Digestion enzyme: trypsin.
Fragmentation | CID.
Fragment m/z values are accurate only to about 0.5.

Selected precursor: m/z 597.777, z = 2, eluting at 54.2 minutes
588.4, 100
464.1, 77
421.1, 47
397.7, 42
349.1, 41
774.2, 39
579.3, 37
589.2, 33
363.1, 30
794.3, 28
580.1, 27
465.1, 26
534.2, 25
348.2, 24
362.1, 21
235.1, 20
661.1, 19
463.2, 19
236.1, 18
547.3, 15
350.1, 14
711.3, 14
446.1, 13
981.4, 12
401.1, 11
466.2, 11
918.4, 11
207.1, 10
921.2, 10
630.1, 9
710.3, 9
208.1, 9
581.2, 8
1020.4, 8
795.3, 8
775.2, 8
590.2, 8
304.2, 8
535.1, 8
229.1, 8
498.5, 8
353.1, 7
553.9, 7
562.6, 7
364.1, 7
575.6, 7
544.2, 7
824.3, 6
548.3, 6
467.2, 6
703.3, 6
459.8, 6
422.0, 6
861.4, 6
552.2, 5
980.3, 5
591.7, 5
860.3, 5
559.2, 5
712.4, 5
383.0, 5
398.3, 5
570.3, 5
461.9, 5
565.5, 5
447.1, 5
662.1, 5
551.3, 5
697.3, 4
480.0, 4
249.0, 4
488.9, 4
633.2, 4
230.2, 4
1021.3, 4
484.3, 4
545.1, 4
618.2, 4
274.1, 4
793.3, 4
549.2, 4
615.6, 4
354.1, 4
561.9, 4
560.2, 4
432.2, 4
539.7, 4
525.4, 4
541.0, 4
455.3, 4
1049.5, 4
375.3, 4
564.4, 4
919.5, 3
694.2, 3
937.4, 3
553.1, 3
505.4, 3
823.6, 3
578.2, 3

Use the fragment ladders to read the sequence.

Precursor (2+) at m/z 597.777: neutral mass 1193.539 Da.

y ladder, starting at 19.018 for water plus a proton, read from the C-terminus:
y2 274.1: +255.1 = possibly R + V
y3 421.1: +147.0 = possibly F, or M(+15.99)
y4 534.2: +113.1 = L/I
y5 697.3: +163.1 = Y
y6 794.3: +97.0 = P
Last y ion to MH+: 400.2 = residues left unassigned

b ladder, starting at 1.007 for a proton, read from the N-terminus:
b(n) 401.1: +400.1 = residues left unassigned
b(n) 661.1: +260.0 = possibly E + M, or F + L/I, or L/I + M(+15.99), or P + Y
b(n) 774.2: +113.1 = L/I
b(n) 921.2: +147.0 = possibly F, or M(+15.99)
b(n) 1020.4: +99.2 = V
Subtracting water and the last b ion from MH+: 156.1 = R

These singly charged ions give only part of the sequence: [400.1 Da]PYL[147.0 Da]VR. L = Leu or Ile.

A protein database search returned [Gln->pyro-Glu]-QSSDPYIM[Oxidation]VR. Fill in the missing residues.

400.1 Da is [Gln->pyro-Glu]-QSSD, whose residues add up to 400.123.
147.0 Da is M[Oxidation], whose residues add up to 147.035.
Its calculated mass is 1193.539 Da, and the precursor gives 1193.539.

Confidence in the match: 99%
What each peak is:
588.4,parent-H2O²⁺
421.1,y(3)
397.7,y(6)²⁺
349.1,y(5)²⁺
774.2,b(7)
794.3,y(6)
534.2,y(4)
661.1,b(6)
446.1,y(7)-H2O²⁺
401.1,b(4)
921.2,b(8)
1020.4,b(9)
795.3,y(6) M+1
775.2,b(7) M+1
535.1,y(4) M+1
422.0,y(3) M+1
383.0,b(4)-H2O
662.1,b(6) M+1
697.3,y(5)
480.0,b(5)-H2O
1021.3,b(9) M+1
274.1,y(2)